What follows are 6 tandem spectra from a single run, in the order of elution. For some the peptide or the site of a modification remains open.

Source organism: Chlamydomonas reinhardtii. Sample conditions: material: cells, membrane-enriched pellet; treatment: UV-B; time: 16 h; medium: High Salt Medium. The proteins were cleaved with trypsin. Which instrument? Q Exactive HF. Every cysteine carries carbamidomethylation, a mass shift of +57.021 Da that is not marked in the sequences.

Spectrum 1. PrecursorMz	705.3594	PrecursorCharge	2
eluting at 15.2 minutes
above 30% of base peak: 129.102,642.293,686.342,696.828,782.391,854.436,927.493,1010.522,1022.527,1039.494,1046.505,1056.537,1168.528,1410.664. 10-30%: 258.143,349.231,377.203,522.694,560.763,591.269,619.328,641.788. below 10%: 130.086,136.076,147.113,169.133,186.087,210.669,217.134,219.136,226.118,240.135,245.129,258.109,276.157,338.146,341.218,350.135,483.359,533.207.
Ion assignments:
y1 +K	147.11
y2 +E	276.16
y3 +T	377.20
y5 +EL	619.33
y6 +Y	782.39
y9 +AGE	1039.49
y10 +E	1168.53
y1-H2O	129.10
y1-NH3	130.09
y2-H2O	258.14
int EAG	258.11
int GEY	350.14
imm Y	136.08
Sequences that fit: {"KLEAGEYELTEK": 0.99}
Error: -3.1 ppm; Observed mass: 1408.704 Da

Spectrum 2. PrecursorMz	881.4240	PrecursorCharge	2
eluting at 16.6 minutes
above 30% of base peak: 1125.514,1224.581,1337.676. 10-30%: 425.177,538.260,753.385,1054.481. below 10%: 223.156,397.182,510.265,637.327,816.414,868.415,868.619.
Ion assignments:
y7	753.39
y8 +D	868.42
y10 +GE	1054.48
y11 +A	1125.51
y12 +V	1224.58
y13 +I	1337.68
b4	425.18
b5 +I	538.26
b6 +V	637.33
a4	397.18
a5	510.27
Sequences that fit: {"TGEHIVAGEDIYGGTSR": 0.90}
Error: +0.3 ppm; Observed mass: 1760.833 Da

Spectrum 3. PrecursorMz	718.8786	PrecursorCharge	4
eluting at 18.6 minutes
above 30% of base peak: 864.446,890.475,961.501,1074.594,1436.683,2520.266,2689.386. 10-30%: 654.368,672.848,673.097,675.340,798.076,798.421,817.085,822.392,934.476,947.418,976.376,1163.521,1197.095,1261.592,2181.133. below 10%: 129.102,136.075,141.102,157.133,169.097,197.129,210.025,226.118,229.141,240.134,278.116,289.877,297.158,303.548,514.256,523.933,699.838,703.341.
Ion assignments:
y5	675.34
y7 +SK	890.48
y8 +A	961.50
y9 +I	1074.59
y17(2+)	934.48
y22(3+)	798.08
y23(3+) +G	817.09
y24 +A	2520.27
y25(3+) +A	864.45
y26(4+) +P	672.85
y1-H2O	129.10
b23-NH3	2181.13
a2	157.13
int PA-CO	141.10
int PA	169.10
int AGP	226.12
int PAA	240.13
y26(4+) 13C	673.10
Sequences that fit: {"ALPAAGPDGVRPPSPNDSVIASKENERK": 0.90}
Error: +0.5 ppm; Observed mass: 2871.485 Da

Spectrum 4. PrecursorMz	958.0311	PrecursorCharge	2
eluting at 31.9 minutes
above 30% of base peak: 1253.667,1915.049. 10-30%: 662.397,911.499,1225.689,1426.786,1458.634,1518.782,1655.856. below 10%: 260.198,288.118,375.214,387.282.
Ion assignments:
y2 +LK	260.20
y6	662.40
b8	911.50
b12	1253.67
b15 +PPA	1518.78
b16 +H	1655.86
parent	1915.05
Sequences that fit: {"ASSRPLWLPGSTPPAHLK": 0.60, "something unlisted": 0.40}
Observed mass: 1914.048 Da

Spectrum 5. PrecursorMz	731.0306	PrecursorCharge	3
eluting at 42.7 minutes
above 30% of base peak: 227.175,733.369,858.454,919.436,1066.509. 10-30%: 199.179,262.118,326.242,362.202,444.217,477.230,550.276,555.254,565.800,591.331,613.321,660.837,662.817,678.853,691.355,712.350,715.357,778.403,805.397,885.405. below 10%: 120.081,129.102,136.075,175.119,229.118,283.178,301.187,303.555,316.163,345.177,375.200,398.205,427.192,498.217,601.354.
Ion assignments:
y3 +NTK	362.20
y4 +D	477.23
y6 +TL	691.36
y7 +N	805.40
y8 +N	919.44
y9 +F	1066.51
b2 +IL	227.18
b3 +V	326.24
y1-H2O	129.10
y3-NH3	345.18
a2	199.18
int PSNQ	427.19
imm F	120.08
Sequences that fit: {"ILVMPSNQQNFNNTLDNTK": 0.90}
Error: -1.8 ppm; Observed mass: 2190.070 Da

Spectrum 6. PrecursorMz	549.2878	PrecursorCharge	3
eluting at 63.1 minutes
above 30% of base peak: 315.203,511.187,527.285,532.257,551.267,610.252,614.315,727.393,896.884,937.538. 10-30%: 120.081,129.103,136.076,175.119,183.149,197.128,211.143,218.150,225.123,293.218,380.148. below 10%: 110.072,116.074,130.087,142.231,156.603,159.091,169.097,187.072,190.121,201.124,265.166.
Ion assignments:
y2 +AK	218.15
y3 +P	315.20
y5 +PD	527.29
y6 +S	614.32
y7 +L	727.39
y9 +PI	937.54
b3 +YSE	380.15
b4 +M	511.19
b5 +V	610.25
y1-H2O	129.10
y1-NH3	130.09
y2-NH3	201.12
int PA	169.10
int PI-CO	183.15
int VP	197.13
int PI	211.14
imm Y	136.08
Sequences that fit: {"YSEMVVPILSPDPAK": 0.99}
Error: -1.0 ppm; Observed mass: 1644.842 Da